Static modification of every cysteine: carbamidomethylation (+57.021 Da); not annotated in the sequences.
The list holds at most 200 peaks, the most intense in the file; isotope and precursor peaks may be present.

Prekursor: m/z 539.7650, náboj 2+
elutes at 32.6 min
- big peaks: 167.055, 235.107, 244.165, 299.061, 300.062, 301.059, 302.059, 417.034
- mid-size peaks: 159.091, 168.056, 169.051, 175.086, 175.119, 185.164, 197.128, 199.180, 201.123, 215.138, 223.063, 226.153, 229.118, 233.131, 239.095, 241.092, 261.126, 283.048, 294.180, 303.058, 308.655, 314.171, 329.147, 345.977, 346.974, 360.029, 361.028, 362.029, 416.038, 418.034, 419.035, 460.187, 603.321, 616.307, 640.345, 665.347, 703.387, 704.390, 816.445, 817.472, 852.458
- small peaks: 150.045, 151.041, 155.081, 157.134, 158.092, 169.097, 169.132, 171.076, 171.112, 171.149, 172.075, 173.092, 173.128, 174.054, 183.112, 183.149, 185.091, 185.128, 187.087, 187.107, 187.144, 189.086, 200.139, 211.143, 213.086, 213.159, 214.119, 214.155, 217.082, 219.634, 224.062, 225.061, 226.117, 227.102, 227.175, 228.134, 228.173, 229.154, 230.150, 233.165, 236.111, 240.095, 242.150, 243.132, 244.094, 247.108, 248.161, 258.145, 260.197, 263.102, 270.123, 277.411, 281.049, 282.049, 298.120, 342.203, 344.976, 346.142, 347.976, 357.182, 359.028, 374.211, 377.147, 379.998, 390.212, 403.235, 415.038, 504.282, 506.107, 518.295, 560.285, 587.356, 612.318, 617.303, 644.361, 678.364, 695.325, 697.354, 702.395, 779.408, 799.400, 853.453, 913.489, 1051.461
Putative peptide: DFNVDMIPK, probable, 90%
Explained intensity: 11%
Backbone bonds with an ion: 4 of 8
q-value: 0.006
Labelled peaks:
244.165: y2+
603.321: y5+
702.395: y6+
816.445: y7+
263.102: b2+
377.147: b3+
799.400: y7-NH3+
235.107: a2+
236.111: a2+ 13C

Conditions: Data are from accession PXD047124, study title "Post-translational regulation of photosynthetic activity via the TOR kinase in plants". Sample source (organism): Nicotiana benthamiana. Sample conditions: material: leaf; treatment: biotin labelling; time: 30 min; extract: streptavidin enrichment of biotinylated proteins. The proteins had been digested by trypsin. Instrument used: Q Exactive. Fragmentation used: HCD.